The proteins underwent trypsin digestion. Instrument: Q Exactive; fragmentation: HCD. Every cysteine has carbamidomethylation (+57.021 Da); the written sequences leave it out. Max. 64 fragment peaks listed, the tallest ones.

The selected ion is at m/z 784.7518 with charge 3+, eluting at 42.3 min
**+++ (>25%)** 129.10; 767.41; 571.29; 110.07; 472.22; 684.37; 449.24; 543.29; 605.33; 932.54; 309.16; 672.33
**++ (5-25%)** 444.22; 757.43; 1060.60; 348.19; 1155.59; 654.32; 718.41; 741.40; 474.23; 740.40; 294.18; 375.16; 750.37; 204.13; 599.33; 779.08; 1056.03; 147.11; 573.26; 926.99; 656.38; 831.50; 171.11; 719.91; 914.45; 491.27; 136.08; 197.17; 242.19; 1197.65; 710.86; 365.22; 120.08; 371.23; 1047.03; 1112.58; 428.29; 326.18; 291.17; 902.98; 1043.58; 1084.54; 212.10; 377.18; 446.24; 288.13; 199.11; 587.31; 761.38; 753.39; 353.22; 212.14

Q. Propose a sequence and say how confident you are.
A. KLEEGLEDGLAHQTLLGVTGSGK
Confidence: high, 99%

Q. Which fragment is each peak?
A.
ion	m/z
y1	147.11
y2	204.13
y3	291.17
y4	348.19
y5	449.24
y7	605.33
y8	718.41
y9	831.50
y10	932.54
y11	1060.60
y12	1197.65
y12^2	599.33
y15^2	719.91
y19^2	926.99
y21^2	1056.03
y22^2	1112.58
b2	242.19
b3	371.23
b8	914.45
b10	1084.54
b11	1155.59
b13^2	710.86
b14^2	761.38
b17^2	902.98
y1-H2O	129.10
y7-H2O	587.31
y11-NH3	1043.58
y21-H2O^2	1047.03
b3-H2O	353.22
p-NH3^3	779.08
imm H	110.07

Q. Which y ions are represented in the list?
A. y1, y2, y3, y4, y5, y7, y8, y9, y10, y11, y12, y15, y19, y21 and y22.

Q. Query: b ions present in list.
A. b2, b3, b8, b10, b11, b13, b14 and b17.

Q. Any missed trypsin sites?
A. The number of missed sites is 1: after K1.

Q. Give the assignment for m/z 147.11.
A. The m/z 147.11 peak is y1, meaning the last residue (K), charge 1+.